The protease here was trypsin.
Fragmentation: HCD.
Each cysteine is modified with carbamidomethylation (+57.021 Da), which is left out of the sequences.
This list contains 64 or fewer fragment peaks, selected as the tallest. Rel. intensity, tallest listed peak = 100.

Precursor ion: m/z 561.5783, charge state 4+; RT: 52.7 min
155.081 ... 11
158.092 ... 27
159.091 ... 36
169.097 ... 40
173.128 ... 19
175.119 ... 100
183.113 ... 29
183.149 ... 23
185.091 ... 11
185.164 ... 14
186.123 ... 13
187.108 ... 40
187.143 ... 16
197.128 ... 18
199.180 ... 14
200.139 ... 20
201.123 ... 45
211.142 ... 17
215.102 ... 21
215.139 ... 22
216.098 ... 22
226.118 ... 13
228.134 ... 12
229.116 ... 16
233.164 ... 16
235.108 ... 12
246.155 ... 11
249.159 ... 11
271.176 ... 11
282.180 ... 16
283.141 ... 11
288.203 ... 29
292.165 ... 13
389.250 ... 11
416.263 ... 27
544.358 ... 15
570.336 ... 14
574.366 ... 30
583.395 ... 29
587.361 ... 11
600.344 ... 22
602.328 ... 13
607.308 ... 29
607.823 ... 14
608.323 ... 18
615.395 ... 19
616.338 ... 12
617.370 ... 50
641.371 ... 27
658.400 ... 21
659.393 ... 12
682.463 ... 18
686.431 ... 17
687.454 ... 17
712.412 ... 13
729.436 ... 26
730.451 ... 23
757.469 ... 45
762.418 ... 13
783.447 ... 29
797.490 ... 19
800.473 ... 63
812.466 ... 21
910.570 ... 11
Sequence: KYSEVKPALTNLVAAAK(+43.01)QIR - 0.90
PTMs: carbamylation on K17
Monoisotopic mass: 2242.2798 Da
Matched intensity: 35%
Bond coverage: 10 of 19
Stretches of unproven order: K1-Y2, S3-V5, K6-N11, L12-V13
Peak identities: 175.12 y1 | 800.47 y7 | 288.20 y2 | 783.45 y7-NH3 | 607.31 b5 | 158.09 y1-NH3 | 416.26 y3 | 641.37 y5-NH3 | 729.44 y6 | 658.40 y5 | 608.32 b11-NH3^2 isotope | 282.18 int PAL | 607.82 b11-NH3^2 | 570.34 y4-NH3 | 292.17 b2 | 712.41 y6-NH3 | 616.34 b11^2 | 587.36 y4 | 271.18 y2-NH3